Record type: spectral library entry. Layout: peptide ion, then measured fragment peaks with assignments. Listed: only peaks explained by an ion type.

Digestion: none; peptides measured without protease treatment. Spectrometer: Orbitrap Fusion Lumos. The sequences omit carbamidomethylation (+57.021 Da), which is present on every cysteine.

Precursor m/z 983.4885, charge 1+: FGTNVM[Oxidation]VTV
120.080 (22) <imm F>
205.097 (25) <b2>
273.119 (25) <internal GTN>
315.165 (33) <internal TNV>
346.178 (23) <internal VM[Oxidation]V>
348.157 (42) <internal M[Oxidation]VT>
361.153 (59) <internal NVM[Oxidation]>
372.186 (39) <internal GTNV>
402.176 (53) <b4-H2O>
403.160 (36) <b4-NH3>
420.186 (65) <b4>
447.226 (23) <y4-H2O>
462.200 (25) <internal TNVM[Oxidation]>
491.260 (67) <a5>
501.244 (41) <b5-H2O>
502.228 (62) <b5-NH3>
519.256 (100) <b5>
602.292 (86) <b6-CH4SO>
648.279 (35) <b6-H2O>
649.264 (36) <b6-NH3>
666.287 (63) <b6>
701.361 (32) <b7-CH4SO>
Assignment confidence: secure, 99%

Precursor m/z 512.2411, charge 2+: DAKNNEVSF
102.055 (5) <imm E>
120.081 (34) <imm F>
159.076 (11) <a2>
166.086 (84) <y1>
187.071 (6) <b2>
187.107 (9) <internal VS>
229.092 (4) <internal NN>
235.107 (10) <y2-H2O>
253.117 (100) <y2>
315.165 (5) <b3>
358.134 (12) <internal NNE>
412.181 (5) <b4-NH3>
429.208 (8) <b4>
457.203 (8) <internal NNEV>
486.229 (11) <internal KNNE>
526.224 (6) <b5-NH3>
543.250 (20) <b5>
644.297 (23) <a6>
654.277 (5) <b6-H2O>
655.264 (23) <b6-NH3>
672.292 (97) <b6>
743.367 (15) <a7>
753.352 (5) <b7-H2O>
754.336 (22) <b7-NH3>
771.362 (36) <b7>
837.408 (9) <y7>
840.382 (4) <b8-H2O>
841.369 (11) <b8-NH3>
858.393 (18) <b8>
Assignment confidence: secure, 99%

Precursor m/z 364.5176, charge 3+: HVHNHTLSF
110.071 (49) <imm H>
120.080 (100) <imm F>
166.086 (41) <y1>
209.139 (28) <a2>
237.134 (21) <b2>
253.118 (8) <y2>
356.181 (12) <b3-H2O>
488.235 (12) <b4>
597.301 (63) <a5>
625.294 (37) <b5>
708.327 (51) <b6-H2O>
726.340 (23) <b6>
Assignment confidence: secure, 99%

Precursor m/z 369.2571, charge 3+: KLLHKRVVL
110.071 (26) <imm H>
132.102 (10) <y1>
380.254 (7) <b6-NH3^2>
486.337 (14) <y4>
614.432 (40) <y5>
751.489 (100) <y6>
864.577 (26) <y7>
977.658 (22) <y8>
Assignment confidence: secure, 99%